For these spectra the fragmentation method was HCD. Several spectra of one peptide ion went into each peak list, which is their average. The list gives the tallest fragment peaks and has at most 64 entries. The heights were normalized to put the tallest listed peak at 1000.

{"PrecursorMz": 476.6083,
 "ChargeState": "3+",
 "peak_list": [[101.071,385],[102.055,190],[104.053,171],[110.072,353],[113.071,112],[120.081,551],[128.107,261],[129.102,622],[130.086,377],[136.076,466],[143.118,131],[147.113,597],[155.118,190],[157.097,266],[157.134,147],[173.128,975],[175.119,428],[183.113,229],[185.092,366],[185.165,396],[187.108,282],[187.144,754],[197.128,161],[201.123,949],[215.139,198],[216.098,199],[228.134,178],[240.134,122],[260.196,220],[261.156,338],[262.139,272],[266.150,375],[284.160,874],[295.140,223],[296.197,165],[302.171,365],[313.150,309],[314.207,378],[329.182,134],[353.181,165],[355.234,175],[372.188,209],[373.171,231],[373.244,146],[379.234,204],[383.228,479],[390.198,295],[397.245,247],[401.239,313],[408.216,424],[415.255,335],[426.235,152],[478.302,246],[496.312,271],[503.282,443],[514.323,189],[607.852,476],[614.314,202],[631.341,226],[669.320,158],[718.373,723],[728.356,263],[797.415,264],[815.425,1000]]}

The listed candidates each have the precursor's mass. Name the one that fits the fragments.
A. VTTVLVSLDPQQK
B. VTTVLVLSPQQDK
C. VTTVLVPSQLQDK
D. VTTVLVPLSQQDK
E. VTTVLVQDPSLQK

VTTVLVPSQLQDK, option C. Totals of matched b and y ions: 7 for A, 9 for B, 12 for C, 10 for D and 7 for E.

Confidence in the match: confident
Peak labels: 147.11: y(1)+, 262.14: y(2)+, 390.20: y(3)+, 503.28: y(4)+, 631.34: y(5)+, 718.37: y(6)+, 815.43: y(7)+, 408.22: y(7)++, 201.12: b(2)+, 302.17: b(3)+, 401.24: b(4)+, 514.32: b(5)+, 129.10: y(1)-H2O+, 130.09: y(1)-NH3+, 372.19: y(3)-H2O+, 373.17: y(3)-NH3+, 614.31: y(5)-NH3+, 797.42: y(7)-H2O+, 183.11: b(2)-H2O+, 284.16: b(3)-H2O+, 383.23: b(4)-H2O+, 496.31: b(5)-H2O+, 173.13: a(2)+, 373.24: a(4)+, 157.10: internal PS-CO, 185.09: internal PS, 197.13: internal VP, 216.10: internal SQ, 295.14: internal PSQ-H2O, 296.20: internal TVL-H2O, 313.15: internal PSQ, 314.21: internal TVL, 329.18: internal SQL, 397.25: internal LVPS, 415.26: internal TTVL, 426.24: internal PSQL, 669.32: internal PSQLQD, 101.07: imm Q